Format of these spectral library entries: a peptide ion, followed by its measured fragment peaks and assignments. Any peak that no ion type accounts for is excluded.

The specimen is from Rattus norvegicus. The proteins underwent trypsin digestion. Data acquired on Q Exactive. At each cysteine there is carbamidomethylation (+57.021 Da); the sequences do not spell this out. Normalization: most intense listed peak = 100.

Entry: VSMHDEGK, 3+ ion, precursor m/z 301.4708
129.103 100 y(1)-H2O
130.087 52 y(1)-NH3
147.113 42 y(1)
186.123 15 y(2)-H2O
204.133 46 y(2)
293.135 32 y(5)++
315.165 29 y(3)-H2O
333.178 25 y(3)
448.206 44 y(4)
585.262 73 y(5)
How sure: 0.90